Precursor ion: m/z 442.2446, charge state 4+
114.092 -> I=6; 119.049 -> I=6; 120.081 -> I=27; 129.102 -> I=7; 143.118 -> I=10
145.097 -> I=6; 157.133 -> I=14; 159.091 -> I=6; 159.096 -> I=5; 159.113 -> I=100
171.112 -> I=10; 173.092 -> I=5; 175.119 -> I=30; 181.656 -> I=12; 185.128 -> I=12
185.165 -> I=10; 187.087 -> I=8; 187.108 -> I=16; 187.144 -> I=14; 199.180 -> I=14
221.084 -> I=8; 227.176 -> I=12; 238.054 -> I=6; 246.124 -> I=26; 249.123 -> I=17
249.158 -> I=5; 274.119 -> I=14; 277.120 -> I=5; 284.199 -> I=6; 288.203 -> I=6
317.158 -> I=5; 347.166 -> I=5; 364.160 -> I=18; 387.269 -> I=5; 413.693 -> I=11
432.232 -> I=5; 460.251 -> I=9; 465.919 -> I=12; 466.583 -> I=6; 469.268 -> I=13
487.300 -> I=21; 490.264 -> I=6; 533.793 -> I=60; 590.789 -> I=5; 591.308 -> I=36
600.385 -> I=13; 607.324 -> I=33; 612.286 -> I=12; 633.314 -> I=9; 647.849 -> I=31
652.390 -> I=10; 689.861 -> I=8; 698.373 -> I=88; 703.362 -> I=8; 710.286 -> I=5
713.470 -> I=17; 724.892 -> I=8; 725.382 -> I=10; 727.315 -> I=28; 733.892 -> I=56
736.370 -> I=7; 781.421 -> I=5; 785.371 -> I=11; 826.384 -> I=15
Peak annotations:
- y1 +R, 175.119
- y2 +I, 288.203
- y3 +V, 387.269
- y5 +HQ, 652.390
- y6 +E, 781.421
- y7^2 +R, 469.268
- y8^2 +E, 533.793
- y9^2 +D, 591.308
- y10^2 +L, 647.849
- y10^3, 432.232
- y11^2 +T, 698.373
- y11^3, 465.919
- y12^2 +A, 733.892
- b2 +SV, 187.108
- y11-NH3^2, 689.861
- y12-H2O^2, 724.892
- y12-NH3^2, 725.382
- a2, 159.113
- internal AT-CO, 145.097
- internal LA-CO, 157.133
- internal AT, 173.092
- internal LA, 185.128
- internal VLA, 284.199
Shortlist: {"SVLATLDEREHQVIR": "firm"}
Mods: none
Monoisotopic mass: 1764.9482 Da
Explained intensity: 53%
Protein match: RNA polymerase sigma factor SigB (sigB, P9WGI5)
Position in protein: 257-271
Stretches of unproven order: S1-V2, H11-Q12

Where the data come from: This sample is of Mycobacterium tuberculosis H37Rv origin. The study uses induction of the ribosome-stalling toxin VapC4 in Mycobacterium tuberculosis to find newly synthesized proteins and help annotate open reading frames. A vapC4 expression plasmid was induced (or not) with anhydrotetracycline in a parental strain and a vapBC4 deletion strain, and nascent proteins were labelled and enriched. Protein cleavage by trypsin. Instrument for these spectra: Orbitrap Eclipse.